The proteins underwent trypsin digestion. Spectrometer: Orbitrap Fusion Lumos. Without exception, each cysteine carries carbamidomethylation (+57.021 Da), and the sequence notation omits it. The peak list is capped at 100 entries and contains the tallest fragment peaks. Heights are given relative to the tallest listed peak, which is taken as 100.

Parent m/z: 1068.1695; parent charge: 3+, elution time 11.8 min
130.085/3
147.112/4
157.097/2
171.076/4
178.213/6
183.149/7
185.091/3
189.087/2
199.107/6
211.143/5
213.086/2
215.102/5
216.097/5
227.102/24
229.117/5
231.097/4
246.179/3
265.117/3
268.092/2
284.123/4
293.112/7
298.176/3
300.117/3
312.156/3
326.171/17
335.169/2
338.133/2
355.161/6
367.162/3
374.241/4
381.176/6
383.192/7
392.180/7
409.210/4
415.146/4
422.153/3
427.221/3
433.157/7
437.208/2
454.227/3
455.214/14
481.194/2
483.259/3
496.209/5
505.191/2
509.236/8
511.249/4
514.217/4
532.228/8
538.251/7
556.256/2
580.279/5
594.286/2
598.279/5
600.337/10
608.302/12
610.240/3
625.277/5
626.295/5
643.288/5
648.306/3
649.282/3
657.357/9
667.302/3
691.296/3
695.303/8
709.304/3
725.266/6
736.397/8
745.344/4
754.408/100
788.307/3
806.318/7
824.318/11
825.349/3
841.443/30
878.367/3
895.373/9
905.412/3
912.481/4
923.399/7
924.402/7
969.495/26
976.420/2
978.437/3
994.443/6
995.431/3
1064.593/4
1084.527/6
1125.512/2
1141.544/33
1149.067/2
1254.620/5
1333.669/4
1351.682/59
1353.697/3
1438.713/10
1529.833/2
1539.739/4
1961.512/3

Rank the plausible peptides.
VDSTEYEVASQPEVETSPLGDGASPGPEQVK [99%]

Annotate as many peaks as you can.
147.112 [y1], 246.179 [y2], 374.241 [y3], 600.337 [y5], 657.357 [y6], 754.408 [y7], 841.443 [y8], 912.481 [y9], 969.495 [y10], 1084.527 [y11], 1141.544 [y12], 1254.620 [y13], 1351.682 [y14], 1438.713 [y15], 1539.739 [y16], 215.102 [b2], 532.228 [b5], 824.318 [b7], 923.399 [b8], 994.443 [b9], 130.085 [y1-NH3], 736.397 [y7-H2O], 1333.669 [y14-H2O], 284.123 [b3-H2O], 514.217 [b5-H2O], 806.318 [b7-H2O], 976.420 [b9-H2O], 157.097 [int. SP-CO], 171.076 [int. ST-H2O], 183.149 [int. PL-CO], 185.091 [int. SP], 189.087 [int. ST], 199.107 [int. PE-CO], 211.143 [int. PL], 213.086 [int. TE-H2O], 216.097 [int. SQ], 227.102 [int. PE], 229.117 [int. EV], 231.097 [int. TE], 265.117 [int. EY-CO], 293.112 [int. EY], 298.176 [int. SPL], 326.171 [int. PEV], 355.161 [int. QPE], 381.176 [int. PGPE], 383.192 [int. PLGD], 392.180 [int. YEV], 422.153 [int. EYE], 433.157 [int. DSTE], 454.227 [int. QPEV], 455.214 [int. PEVE], 481.194 [int. STEY], 509.236 [int. PGPEQ], 511.249 [int. PLGDGA], 556.256 [int. PEVET], 608.302 [int. PGPEQV], 643.288 [int. PEVETS], 924.402 [b8 isotope]

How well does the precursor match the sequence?
Using the theoretical m/z of 1068.1685, one obtains an error of +0.9 ppm.

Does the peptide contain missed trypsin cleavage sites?
Missed sites: 0.

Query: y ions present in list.
y1, y2, y3, y5, y6, y7, y8, y9, y10, y11, y12, y13, y14, y15 and y16.

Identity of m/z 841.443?
The identity of the m/z 841.443 peak is y8: the last 8 residues (SPGPEQVK), charge 1+.